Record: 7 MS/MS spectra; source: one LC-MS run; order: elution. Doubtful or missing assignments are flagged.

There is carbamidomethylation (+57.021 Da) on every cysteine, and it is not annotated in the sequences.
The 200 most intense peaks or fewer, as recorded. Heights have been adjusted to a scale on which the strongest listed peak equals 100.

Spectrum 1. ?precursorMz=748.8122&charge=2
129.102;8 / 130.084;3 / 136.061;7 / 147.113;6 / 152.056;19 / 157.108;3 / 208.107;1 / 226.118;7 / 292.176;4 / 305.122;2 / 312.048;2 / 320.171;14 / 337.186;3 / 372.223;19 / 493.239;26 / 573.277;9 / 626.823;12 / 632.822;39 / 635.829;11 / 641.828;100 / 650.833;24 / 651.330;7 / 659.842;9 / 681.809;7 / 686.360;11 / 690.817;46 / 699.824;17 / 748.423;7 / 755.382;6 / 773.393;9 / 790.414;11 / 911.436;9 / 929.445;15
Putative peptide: RYPSS[Phospho]ISSS[Phospho]PQK
Estimated confidence: 0.40
Next best: RYPS[Phospho]SISSS[Phospho]PQK, probability 0.25; RYPSS[Phospho]ISS[Phospho]SPQK, probability 0.10; RYPSSIS[Phospho]SS[Phospho]PQK, probability 0.10
Localization is not certain.
Interpreted peaks for the leading candidate:
* 129.10 = y1-18
* 130.08 = y1-17
* 147.11 = y1
* 292.18 = a2
* 320.17 = b2
* 372.22 = y3
* 573.28 = b5-98
* 686.36 = b6-98
* 699.82 = precursor-98^2
* 773.39 = b7-98

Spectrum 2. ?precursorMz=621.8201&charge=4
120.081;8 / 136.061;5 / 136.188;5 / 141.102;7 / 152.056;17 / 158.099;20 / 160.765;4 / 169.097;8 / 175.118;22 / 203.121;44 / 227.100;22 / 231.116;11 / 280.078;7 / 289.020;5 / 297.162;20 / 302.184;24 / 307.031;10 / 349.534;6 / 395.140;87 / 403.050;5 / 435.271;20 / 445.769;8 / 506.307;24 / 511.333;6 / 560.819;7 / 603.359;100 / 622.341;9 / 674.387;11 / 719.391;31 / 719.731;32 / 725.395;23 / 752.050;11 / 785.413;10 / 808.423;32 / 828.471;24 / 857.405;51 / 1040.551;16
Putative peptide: MVIQLRPGRS[Phospho]PEPDGPAPAFLR
Estimated confidence: 0.90
Next best: n/a
Formula: C107H175N32O32PS
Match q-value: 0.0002
Interpreted peaks:
* 120.08 = immonium F
* 141.10 = internal-PA-28
* 169.10 = internal-PA
* 175.12 = y1
* 203.12 = a2
* 227.10 = internal-PE
* 231.12 = b2
* 302.18 = y5^2
* 435.27 = y3
* 506.31 = y4
* 511.33 = internal-IQLR
* 560.82 = b10-98^2
* 603.36 = y5
* 752.05 = y20^3
* 808.42 = b15-98^2
* 828.47 = y8
* 857.41 = b15^2
* 1040.55 = y10

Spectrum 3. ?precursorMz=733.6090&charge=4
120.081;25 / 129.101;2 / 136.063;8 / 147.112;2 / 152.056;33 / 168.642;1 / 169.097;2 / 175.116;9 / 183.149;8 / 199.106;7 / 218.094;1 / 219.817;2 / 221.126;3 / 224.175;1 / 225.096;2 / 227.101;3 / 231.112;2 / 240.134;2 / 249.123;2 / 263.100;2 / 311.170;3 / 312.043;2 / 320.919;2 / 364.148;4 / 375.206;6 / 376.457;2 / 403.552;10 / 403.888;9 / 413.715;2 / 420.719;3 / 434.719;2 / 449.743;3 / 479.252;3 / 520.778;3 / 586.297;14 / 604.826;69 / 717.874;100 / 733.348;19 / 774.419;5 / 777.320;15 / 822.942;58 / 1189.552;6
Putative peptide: RGS[Phospho]GPEIFTFDPLPEPAAAPAGRPSASR
Estimated confidence: 0.90
Next best: n/a
Formula: C126H196N37O42P
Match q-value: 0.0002
Interpreted peaks:
* 120.08 = immonium F
* 169.10 = internal-PA
* 175.12 = y1
* 199.11 = internal-PE-28
* 221.13 = internal-FT-28
* 227.10 = internal-PE
* 231.11 = internal-FT-18
* 240.13 = internal-PAA
* 249.12 = internal-FT
* 263.10 = internal-FD
* 311.17 = internal-PAAA
* 364.15 = internal-TFD
* 403.55 = y13^3
* 403.89 = y13^3+i
* 413.72 = b8-98^2
* 449.74 = y9^2
* 520.78 = y11^2
* 604.83 = y13^2
* 717.87 = y15^2
* 774.42 = y16^2
* 777.32 = b7
* 822.94 = y17^2
* 1189.55 = b11-98

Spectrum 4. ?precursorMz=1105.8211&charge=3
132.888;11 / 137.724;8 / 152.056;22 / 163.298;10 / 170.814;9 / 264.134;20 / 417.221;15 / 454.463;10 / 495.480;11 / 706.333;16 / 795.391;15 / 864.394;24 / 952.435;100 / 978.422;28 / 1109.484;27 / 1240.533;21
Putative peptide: AMLSQMNVTAPTS[Phospho]PPVQQNMMNSASAMNQR
Estimated confidence: 0.25
Next best: AMLS[Phospho]QMNVTAPTSPPVQQNMMNSASAMNQR, probability 0.20; AMLSQMNVT[Phospho]APTSPPVQQNMMNSASAMNQR, probability 0.10
Localization is not certain.
Interpreted peaks for the leading candidate:
* 417.22 = y3
* 706.33 = y6
* 864.39 = y8
* 952.44 = y17^2
* 1109.48 = y10
* 1240.53 = y11

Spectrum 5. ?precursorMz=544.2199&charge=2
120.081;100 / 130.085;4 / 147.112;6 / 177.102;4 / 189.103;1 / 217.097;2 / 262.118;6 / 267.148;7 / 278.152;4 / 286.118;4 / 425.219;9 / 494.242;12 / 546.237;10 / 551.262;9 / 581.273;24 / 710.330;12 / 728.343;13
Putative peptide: GGFFSS[Phospho]FMK
Estimated confidence: 0.90
Next best: GGFFS[Phospho]SFMK, probability 0.10
Localization is not certain.
Formula: C48H67N10O15PS
Interpreted peaks for the leading candidate:
* 120.08 = immonium F
* 130.09 = y1-17
* 147.11 = y1
* 262.12 = b3
* 278.15 = y2
* 425.22 = y3
* 494.24 = y4-98
* 581.27 = y5-98
* 728.34 = y6-98

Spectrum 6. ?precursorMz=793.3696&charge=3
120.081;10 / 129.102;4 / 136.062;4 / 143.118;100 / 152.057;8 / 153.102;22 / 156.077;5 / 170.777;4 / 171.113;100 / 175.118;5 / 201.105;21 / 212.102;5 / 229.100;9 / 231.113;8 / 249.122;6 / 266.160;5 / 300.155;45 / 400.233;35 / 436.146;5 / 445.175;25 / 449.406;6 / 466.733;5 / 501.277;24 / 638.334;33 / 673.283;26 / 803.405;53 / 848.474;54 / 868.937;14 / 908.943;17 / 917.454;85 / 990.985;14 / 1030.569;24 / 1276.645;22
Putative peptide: GLEFPMTDLDMLS[Phospho]PIHTPQR
Estimated confidence: 0.99
Next best: n/a
Formula: C101H161N26O34PS2
Interpreted peaks:
* 120.08 = immonium F
* 143.12 = a2
* 153.10 = b2-18
* 171.11 = b2
* 175.12 = y1
* 201.11 = internal-PM-28
* 229.10 = internal-PM
* 300.16 = b3
* 400.23 = y3
* 445.18 = internal-PMTD
* 501.28 = y4
* 638.33 = y5
* 673.28 = internal-PMTDLD
* 803.41 = y14-98^2
* 848.47 = y7
* 868.94 = y15-98^2
* 917.45 = y16-98^2
* 990.99 = y17-98^2
* 1030.57 = y9-98
* 1276.65 = y11-98

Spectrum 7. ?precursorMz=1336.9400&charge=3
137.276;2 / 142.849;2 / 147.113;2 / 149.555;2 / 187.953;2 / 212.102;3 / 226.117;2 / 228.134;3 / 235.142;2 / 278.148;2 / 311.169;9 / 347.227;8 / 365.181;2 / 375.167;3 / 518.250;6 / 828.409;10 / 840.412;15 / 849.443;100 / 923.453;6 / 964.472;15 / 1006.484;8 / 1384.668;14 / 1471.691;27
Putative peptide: VQT[Phospho]PPWHPPGAPS[Phospho]PGLLQDSDSLSGSYLDPNYQSIK
Estimated confidence: 0.55
Next best: VQT[Phospho]PPWHPPGAPSPGLLQDS[Phospho]DSLSGSYLDPNYQSIK, probability 0.15; VQT[Phospho]PPWHPPGAPSPGLLQDSDS[Phospho]LSGSYLDPNYQSIK, probability 0.10
Localization is not certain.
Interpreted peaks for the leading candidate:
* 147.11 = y1
* 212.10 = internal-PN
* 226.12 = internal-PGA
* 228.13 = b2
* 311.17 = b3-98
* 347.23 = y3
* 375.17 = internal-PNY
* 518.25 = internal-PPWH
* 828.41 = b7-98
* 849.44 = y7
* 964.47 = y8
* 1384.67 = y12
* 1471.69 = y13

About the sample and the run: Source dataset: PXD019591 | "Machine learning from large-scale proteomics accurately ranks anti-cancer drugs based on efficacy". Source organism: Homo sapiens. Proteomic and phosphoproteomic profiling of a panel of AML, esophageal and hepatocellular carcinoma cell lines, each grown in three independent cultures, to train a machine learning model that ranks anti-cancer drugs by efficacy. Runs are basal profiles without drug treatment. Recorded for this sample: material: cancer cell line. Proteolysis: trypsin. Instrument used: Q Exactive Plus.